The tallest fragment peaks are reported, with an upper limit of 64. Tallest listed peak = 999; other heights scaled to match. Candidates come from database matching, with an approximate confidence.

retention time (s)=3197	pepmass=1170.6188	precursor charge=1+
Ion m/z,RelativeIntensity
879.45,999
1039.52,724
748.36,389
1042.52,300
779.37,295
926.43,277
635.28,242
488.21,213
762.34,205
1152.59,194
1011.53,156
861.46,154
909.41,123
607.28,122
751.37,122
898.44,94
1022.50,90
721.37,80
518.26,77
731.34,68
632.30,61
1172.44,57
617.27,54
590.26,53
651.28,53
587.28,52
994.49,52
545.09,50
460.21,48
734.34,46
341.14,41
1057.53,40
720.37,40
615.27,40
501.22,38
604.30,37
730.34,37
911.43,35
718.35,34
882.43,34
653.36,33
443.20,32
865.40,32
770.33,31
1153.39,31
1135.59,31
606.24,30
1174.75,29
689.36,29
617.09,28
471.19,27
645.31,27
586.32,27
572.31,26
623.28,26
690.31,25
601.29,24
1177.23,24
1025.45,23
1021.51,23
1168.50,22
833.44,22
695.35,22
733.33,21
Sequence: KYPENFFLL, high, 99%
Modifications: none; Formula: C59H83N11O14; Matched intensity: 76%; Neutral mass: 1169.612 Da; Order not shown by the fragments: P3-E4
Fragment annotation: 341.14 [int PEN] | 488.21 [int PENF] | 501.22 [b(4)-17] | 518.26 [b(4)] | 604.30 [a(5)] | 615.27 [b(5)-17] | 632.30 [b(5)] | 635.28 [int PENFF] | 653.36 [y(5)] | 748.36 [int PENFFL] | 751.37 [a(6)] | 762.34 [b(6)-17] | 779.37 [b(6)] | 861.46 [y(7)-18] | 879.45 [y(7)] | 898.44 [a(7)] | 909.41 [b(7)-17] | 926.43 [b(7)] | 1011.53 [a(8)] | 1021.51 [b(8)-18] | 1022.50 [b(8)-17] | 1039.52 [b(8)] | 1042.52 [y(8)] | 1152.59 [p-18]

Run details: The sample under study is from Homo sapiens. Conditions of this sample: material: pleural effusion cells; clinical group: epithelioid malignant pleural mesothelioma; extract: HLA class I peptides (W6/32 immunoprecipitation). No protease was used to prepare these peptides. The data come from Bruker Daltonics timsTOF series.